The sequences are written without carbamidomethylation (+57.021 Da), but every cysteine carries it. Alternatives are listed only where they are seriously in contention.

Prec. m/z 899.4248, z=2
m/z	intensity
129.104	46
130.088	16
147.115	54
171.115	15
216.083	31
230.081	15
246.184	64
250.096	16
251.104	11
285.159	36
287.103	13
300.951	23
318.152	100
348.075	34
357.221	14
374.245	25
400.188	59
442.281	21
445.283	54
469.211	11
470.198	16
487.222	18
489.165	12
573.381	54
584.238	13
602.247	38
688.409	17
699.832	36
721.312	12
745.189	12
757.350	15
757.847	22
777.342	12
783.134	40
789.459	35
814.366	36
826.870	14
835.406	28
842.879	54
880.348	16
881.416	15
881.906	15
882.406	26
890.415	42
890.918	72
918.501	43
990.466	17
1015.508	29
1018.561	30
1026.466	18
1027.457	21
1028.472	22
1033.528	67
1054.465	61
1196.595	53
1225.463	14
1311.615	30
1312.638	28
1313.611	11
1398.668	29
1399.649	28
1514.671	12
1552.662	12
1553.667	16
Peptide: LGNDSDYDETDKAQVK [near certain, 99%]
Mods: none; Theoretical neutral mass: 1796.8065 Da; Precursor error: +15.9 ppm; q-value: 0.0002; From protein: Maltodextrin-binding protein (RAK27_08035, A0AAW9JVF5); Position in protein: 118-133; Neutral mass: 1796.835 Da; Residues the ladder does not order: none
What each peak is:
mz,ion
129.104,y1-H2O
130.088,y1-NH3
147.115,y1
171.115,b2
230.081,internal-ND
246.184,y2
285.159,b3
287.103,internal-GND
357.221,y3-NH3
374.245,y3
400.188,b4
445.283,y4
469.211,b5-H2O
470.198,b5-NH3
487.222,b5
573.381,y5
584.238,b6-H2O
602.247,b6
688.409,y6
699.832,y12++
757.350,y13++
757.847,y13++ isotope
789.459,y7
814.366,y14++
842.879,y15++
880.348,b8
890.415,p-H2O++
890.918,p-H2O++ isotope
918.501,y8
1033.528,y9
1196.595,y10
1225.463,b11
1311.615,y11
1398.668,y12
1552.662,b14
1553.667,b14 isotope

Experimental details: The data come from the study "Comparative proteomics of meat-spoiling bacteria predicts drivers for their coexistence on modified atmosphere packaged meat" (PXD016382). Sample details: material: bacterial cells; medium: meat simulation medium; time: exponential growth phase. Digestion was done with trypsin. Acquisition: HCD on Q Exactive HF-X.